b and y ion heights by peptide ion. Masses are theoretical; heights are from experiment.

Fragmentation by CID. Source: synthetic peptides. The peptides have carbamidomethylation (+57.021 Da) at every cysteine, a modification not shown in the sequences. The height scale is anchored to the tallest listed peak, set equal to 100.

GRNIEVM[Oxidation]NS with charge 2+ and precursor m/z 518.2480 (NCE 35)
220.09|20 [y(2)]
367.13|65 [y(3)]
408.71|15 [b(7)(2+)]
441.26|25 [b(4)]
465.73|75 [b(8)(2+)]
466.20|100 [y(4)]
489.74|5 [y(8)(2+)]
570.30|65 [b(5)]
595.24|20 [y(5)]
669.37|75 [b(6)]
816.40|55 [b(7)]

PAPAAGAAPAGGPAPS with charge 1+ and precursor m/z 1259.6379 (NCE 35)
408.22|1 [b(5)]
428.21|1 [y(5)]
465.25|2 [b(6)]
485.24|3 [y(6)]
536.28|5 [b(7)]
607.32|19 [b(8)]
653.33|93 [y(8)]
704.37|2 [b(9)]
724.36|25 [y(9)]
775.41|15 [b(10)]
795.40|3 [y(10)]
832.43|15 [b(11)]
852.42|9 [y(11)]
889.45|39 [b(12)]
923.46|12 [y(12)]
986.51|6 [b(13)]
994.50|1 [y(13)]
1057.54|75 [b(14)]
1091.55|100 [y(14)]
1154.60|12 [b(15)]
1162.59|4 [y(15)]

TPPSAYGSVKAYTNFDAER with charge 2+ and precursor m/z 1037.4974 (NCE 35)
375.20|10 [y(3)]
454.23|2 [b(5)]
490.23|3 [y(4)]
617.29|3 [b(6)]
637.29|3 [y(5)]
674.31|2 [b(7)]
729.35|2 [y(13)(2+)]
751.34|7 [y(6)]
761.35|2 [b(8)]
810.89|5 [y(14)(2+)]
846.40|6 [y(15)(2+)]
852.38|20 [y(7)]
860.41|13 [b(9)]
889.92|3 [y(16)(2+)]
938.45|55 [y(17)(2+)]
986.97|61 [y(18)(2+)]
988.51|12 [b(10)]
1015.45|100 [y(8)]
1059.55|5 [b(11)]
1086.49|49 [y(9)]
1214.58|46 [y(10)]
1222.61|10 [b(12)]
1313.65|12 [y(11)]
1323.66|3 [b(13)]
1400.68|10 [y(12)]
1437.70|1 [b(14)]
1457.70|28 [y(13)]
1584.77|2 [b(15)]
1620.77|16 [y(14)]
1691.80|4 [y(15)]
1699.80|12 [b(16)]
1778.83|9 [y(16)]
1875.89|18 [y(17)]
1899.88|4 [b(18)]

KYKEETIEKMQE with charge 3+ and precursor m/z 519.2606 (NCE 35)
148.06|3 [y(1)]
275.16|3 [b(4)(2+)]
276.12|5 [y(2)]
292.17|8 [b(2)]
339.68|2 [b(5)(2+)]
389.19|13 [y(6)(2+)]
390.20|12 [b(6)(2+)]
407.16|9 [y(3)]
420.26|4 [b(3)]
439.72|7 [y(7)(2+)]
446.74|17 [b(7)(2+)]
504.24|9 [y(8)(2+)]
511.26|4 [b(8)(2+)]
535.25|20 [y(4)]
549.30|3 [b(4)]
568.76|2 [y(9)(2+)]
575.31|7 [b(9)(2+)]
632.81|25 [y(10)(2+)]
640.83|16 [b(10)(2+)]
664.30|100 [y(5)]
678.35|15 [b(5)]
704.86|95 [b(11)(2+)]
714.34|78 [y(11)(2+)]
777.38|26 [y(6)]
779.39|11 [b(6)]
878.43|8 [y(7)]
892.48|4 [b(7)]
1007.47|1 [y(8)]
1021.52|3 [b(8)]
1136.51|2 [y(9)]

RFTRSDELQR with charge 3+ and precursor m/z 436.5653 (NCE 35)
175.12|29 [y(1)]
281.17|12 [b(4)(2+)]
303.18|18 [y(2)]
304.18|12 [b(2)]
324.68|6 [b(5)(2+)]
374.19|41 [y(6)(2+)]
382.20|100 [b(6)(2+)]
405.22|24 [b(3)]
416.26|76 [y(3)]
446.72|29 [b(7)(2+)]
502.76|12 [y(8)(2+)]
503.26|35 [b(8)(2+)]
545.30|59 [y(4)]
561.33|82 [b(4)]
567.29|41 [b(9)(2+)]
576.29|29 [y(9)(2+)]
747.36|6 [y(6)]

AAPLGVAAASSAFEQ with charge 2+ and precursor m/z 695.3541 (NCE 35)
240.13|4 [b(3)]
276.12|7 [y(2)]
353.22|10 [b(4)]
410.24|4 [b(5)]
423.19|12 [y(3)]
494.22|10 [y(4)]
509.31|73 [b(6)]
580.35|33 [b(7)]
581.26|42 [y(5)]
651.38|63 [b(8)]
668.29|100 [y(6)]
722.42|100 [b(9)]
739.33|62 [y(7)]
809.45|39 [b(10)]
810.36|46 [y(8)]
881.40|79 [y(9)]
896.48|7 [b(11)]
967.52|15 [b(12)]
980.47|3 [y(10)]
1037.49|33 [y(11)]
1114.59|26 [b(13)]
1243.63|35 [b(14)]
1247.63|1 [y(13)]

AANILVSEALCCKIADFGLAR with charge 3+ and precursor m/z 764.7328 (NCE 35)
257.12|3 [b(3)]
359.24|1 [y(3)]
370.21|9 [b(4)]
416.26|4 [y(4)]
483.29|12 [b(5)]
495.79|4 [y(9)(2+)]
563.33|11 [y(5)]
575.81|4 [y(10)(2+)]
582.36|17 [b(6)]
655.82|34 [y(11)(2+)]
669.39|6 [b(7)]
678.36|19 [y(6)]
712.36|22 [y(12)(2+)]
715.86|13 [b(13)(2+)]
747.88|24 [y(13)(2+)]
749.39|50 [y(7)]
772.40|5 [b(14)(2+)]
798.44|4 [b(8)]
807.92|12 [b(15)(2+)]
812.40|18 [y(14)(2+)]
855.92|74 [y(15)(2+)]
862.48|14 [y(8)]
865.43|8 [b(16)(2+)]
869.47|9 [b(9)]
905.45|82 [y(16)(2+)]
938.97|4 [b(17)(2+)]
961.99|100 [y(17)(2+)]
967.48|5 [b(18)(2+)]
982.56|20 [b(10)]
990.57|1 [y(9)]
1018.54|13 [y(18)(2+)]
1024.02|3 [b(19)(2+)]
1059.54|5 [b(20)(2+)]
1075.56|14 [y(19)(2+)]
1142.59|3 [b(11)]
1302.62|3 [b(12)]
1430.71|2 [b(13)]

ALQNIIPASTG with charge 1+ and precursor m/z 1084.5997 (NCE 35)
427.23|2 [b(4)]
432.21|24 [y(5)]
540.31|21 [b(5)]
545.29|16 [y(6)]
653.40|100 [b(6)]
750.45|6 [b(7)]
772.42|5 [y(8)]
821.49|22 [b(8)]
900.48|5 [y(9)]
908.52|30 [b(9)]
1009.57|45 [b(10)]

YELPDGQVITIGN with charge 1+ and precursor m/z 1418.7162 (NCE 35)
675.30|4 [b(6)]
803.36|6 [b(7)]
902.43|15 [b(8)]
916.47|2 [y(9)]
1013.53|32 [y(10)]
1015.51|56 [b(9)]
1116.56|22 [b(10)]
1126.61|16 [y(11)]
1229.64|100 [b(11)]
1286.66|26 [b(12)]

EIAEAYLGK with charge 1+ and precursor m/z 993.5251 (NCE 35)
314.17|6 [b(3)]
317.22|21 [y(3)]
443.21|6 [b(4)]
480.28|64 [y(4)]
514.25|23 [b(5)]
551.32|68 [y(5)]
677.31|100 [b(6)]
680.36|33 [y(6)]
751.40|54 [y(7)]
790.40|48 [b(7)]
847.42|20 [b(8)]
864.48|17 [y(8)]